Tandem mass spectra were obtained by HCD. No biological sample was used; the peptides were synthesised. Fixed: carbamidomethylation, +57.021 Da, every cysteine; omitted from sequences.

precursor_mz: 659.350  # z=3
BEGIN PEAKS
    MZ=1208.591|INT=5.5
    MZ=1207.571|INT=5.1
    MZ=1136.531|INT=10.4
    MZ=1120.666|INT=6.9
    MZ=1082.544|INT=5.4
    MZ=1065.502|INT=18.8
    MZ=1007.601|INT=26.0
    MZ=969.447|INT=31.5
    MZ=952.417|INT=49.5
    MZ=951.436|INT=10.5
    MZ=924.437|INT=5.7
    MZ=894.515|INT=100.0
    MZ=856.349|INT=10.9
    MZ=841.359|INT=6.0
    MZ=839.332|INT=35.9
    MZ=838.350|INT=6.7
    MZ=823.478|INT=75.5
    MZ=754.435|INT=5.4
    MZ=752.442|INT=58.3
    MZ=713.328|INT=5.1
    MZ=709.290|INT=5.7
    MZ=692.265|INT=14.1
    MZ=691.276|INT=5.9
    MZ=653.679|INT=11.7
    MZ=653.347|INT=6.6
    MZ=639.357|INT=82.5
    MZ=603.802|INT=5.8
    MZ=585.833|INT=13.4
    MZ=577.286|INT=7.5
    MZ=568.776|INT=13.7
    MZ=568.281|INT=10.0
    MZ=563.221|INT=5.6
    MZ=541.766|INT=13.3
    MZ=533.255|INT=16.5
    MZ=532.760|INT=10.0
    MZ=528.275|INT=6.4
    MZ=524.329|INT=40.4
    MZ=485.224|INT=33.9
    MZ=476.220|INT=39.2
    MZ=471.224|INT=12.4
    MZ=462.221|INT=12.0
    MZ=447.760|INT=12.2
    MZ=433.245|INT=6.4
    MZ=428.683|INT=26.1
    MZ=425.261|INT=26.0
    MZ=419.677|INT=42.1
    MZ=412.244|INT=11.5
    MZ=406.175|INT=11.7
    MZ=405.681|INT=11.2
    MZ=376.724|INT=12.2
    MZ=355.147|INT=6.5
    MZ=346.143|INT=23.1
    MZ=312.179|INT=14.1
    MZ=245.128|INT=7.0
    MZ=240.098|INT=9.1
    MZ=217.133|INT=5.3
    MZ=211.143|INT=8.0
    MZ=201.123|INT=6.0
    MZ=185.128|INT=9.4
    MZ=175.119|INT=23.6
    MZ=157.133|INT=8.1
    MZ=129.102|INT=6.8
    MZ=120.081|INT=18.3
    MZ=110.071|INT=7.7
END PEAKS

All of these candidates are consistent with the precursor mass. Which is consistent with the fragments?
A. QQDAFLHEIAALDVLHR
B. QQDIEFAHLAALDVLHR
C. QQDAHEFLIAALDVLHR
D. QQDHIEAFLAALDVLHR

Best fit: C

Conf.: 0.99
Assignments:
110.071	imm(H)
120.081	imm(F)
157.133	internal IA-CO
175.119	y1+
185.128	internal IA
240.098	b2-NH3+
312.179	y2+
346.143	b6-H2O++
355.147	b6++
376.724	y6++
412.244	y7++
419.677	b7-H2O++
425.261	y3+
428.683	b7++
447.760	y8++
476.220	b8-H2O++
485.224	b8++
524.329	y4+
532.760	b9-H2O++
533.255	b9-NH3++
541.766	b9++
563.221	b5-NH3+
568.281	b10-H2O++
568.776	b10-NH3++
577.286	b10++
603.802	b11-H2O++
639.357	y5+
653.347	precursor-H2O+++
653.679	precursor-NH3+++
691.276	b6-H2O+
692.265	b6-NH3+
709.290	b6+
752.442	y6+
823.478	y7+
838.350	b7-H2O+
839.332	b7-NH3+
856.349	b7+
894.515	y8+
951.436	b8-H2O+
952.417	b8-NH3+
969.447	b8+
1007.601	y9+
1065.502	b9-NH3+
1136.531	b10-NH3+
1207.571	b11-NH3+